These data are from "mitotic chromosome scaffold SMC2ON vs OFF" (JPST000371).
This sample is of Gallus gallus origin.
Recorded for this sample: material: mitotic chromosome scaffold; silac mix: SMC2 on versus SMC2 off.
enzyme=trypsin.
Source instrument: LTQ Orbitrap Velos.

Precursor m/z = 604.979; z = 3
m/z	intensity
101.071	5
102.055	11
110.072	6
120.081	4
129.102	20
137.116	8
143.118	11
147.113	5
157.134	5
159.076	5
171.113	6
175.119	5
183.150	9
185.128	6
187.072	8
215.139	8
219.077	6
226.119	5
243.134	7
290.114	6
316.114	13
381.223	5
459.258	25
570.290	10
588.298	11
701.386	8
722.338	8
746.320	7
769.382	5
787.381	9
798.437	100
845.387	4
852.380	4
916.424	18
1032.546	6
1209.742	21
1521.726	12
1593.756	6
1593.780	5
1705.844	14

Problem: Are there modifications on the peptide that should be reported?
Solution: Negative.

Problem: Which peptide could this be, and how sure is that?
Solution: AVKEETEEVPIEPQSK 99%

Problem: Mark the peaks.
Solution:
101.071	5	immonium Q
102.055	11	immonium E
110.072	6	?
120.081	4	?
129.102	20	y1-H2O+
137.116	8	?
143.118	11	a2+
147.113	5	y1+
157.134	5	?
159.076	5	?
171.113	6	b2+
175.119	5	?
183.150	9	?
185.128	6	?
187.072	8	?
215.139	8	internal IE-CO
219.077	6	?
226.119	5	internal PQ
243.134	7	internal IE
290.114	6	?
316.114	13	?
381.223	5	?
459.258	25	y4+
570.290	10	y5-H2O+
588.298	11	y5+
701.386	8	y6+
722.338	8	?
746.320	7	?
769.382	5	?
787.381	9	b7+
798.437	100	y7+
845.387	4	?
852.380	4	?
916.424	18	b8+
1032.546	6	?
1209.742	21	?
1521.726	12	?
1593.756	6	?
1593.780	5	?
1705.844	14	?

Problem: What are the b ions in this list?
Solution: b2, b7 and b8.

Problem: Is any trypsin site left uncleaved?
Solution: missed=1; after K3.